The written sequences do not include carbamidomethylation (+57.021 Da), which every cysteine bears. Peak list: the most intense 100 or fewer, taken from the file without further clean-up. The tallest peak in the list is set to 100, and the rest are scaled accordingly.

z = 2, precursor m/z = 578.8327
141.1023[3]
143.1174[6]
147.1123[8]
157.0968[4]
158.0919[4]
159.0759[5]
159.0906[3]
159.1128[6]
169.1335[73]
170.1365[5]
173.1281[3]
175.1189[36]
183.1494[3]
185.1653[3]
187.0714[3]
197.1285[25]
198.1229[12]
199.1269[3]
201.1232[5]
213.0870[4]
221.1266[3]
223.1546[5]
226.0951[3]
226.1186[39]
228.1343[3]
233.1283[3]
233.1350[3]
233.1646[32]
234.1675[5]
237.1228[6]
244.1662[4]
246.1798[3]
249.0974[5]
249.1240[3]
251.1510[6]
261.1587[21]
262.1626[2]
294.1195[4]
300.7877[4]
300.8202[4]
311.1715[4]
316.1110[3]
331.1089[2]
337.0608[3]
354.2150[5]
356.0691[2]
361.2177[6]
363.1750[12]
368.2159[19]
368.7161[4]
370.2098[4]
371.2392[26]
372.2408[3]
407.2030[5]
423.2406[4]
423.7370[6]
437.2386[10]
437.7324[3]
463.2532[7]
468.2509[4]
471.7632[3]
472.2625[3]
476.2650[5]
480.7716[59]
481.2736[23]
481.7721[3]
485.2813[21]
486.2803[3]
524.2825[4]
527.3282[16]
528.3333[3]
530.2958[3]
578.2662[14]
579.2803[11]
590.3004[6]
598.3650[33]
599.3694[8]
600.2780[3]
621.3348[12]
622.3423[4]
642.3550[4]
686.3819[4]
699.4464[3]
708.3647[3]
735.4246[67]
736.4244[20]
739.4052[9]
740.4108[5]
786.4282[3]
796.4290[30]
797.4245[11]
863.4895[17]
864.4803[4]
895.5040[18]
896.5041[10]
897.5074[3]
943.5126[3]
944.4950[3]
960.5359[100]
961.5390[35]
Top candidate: PVPQHLNPVR [99%]
PTMs: none
Monoisotopic mass: 1155.6513 Da
Source protein: 2-hydroxyacyl-CoA lyase 2 (Ilvbl, A6K931)
Protein positions: 480-489
Taxon: Rattus norvegicus
Cleavage: one end was not made by the enzyme
Stretches of unproven order: P1-V2, P8-V9
Interpreted peaks: 158.0919 = y1-NH3, 169.1335 = a2, 170.1365 = a2 13C, 175.1189 = y1, 197.1285 = b2, 198.1229 = internal PQ-CO, 199.1269 = internal PQ-CO 13C, 223.1546 = internal HL-CO, 226.1186 = internal PQ, 228.1343 = internal LN, 251.1510 = internal HL, 311.1715 = internal NPV, 354.2150 = y3-NH3, 363.1750 = internal PQH, 368.2159 = y6(2+), 368.7161 = y6(2+) 13C, 371.2392 = y3, 372.2408 = y3 13C, 423.7370 = y7-NH3(2+), 468.2509 = y4-NH3, 472.2625 = y8-NH3(2+), 480.7716 = y8(2+), 481.2736 = y8(2+) 13C, 481.7721 = y8(2+) 13C2, 485.2813 = y4, 486.2803 = y4 13C, 590.3004 = internal PQHLN, 598.3650 = y5, 599.3694 = y5 13C, 735.4246 = y6, 736.4244 = y6 13C, 786.4282 = b7, 863.4895 = y7, 943.5126 = y8-NH3, 960.5359 = y8, 961.5390 = y8 13C

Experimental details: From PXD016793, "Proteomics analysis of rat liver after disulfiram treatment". The biological material was derived from Rattus norvegicus. Conditions of this sample: strain: Sprague-Dawley; material: liver; treatment: none (standard diet alone); dose: 0 mg/kg body weight; medium: standard diet; time: 12 weeks. Digested with trypsin. MS instrument: Q Exactive | fragmentation: HCD.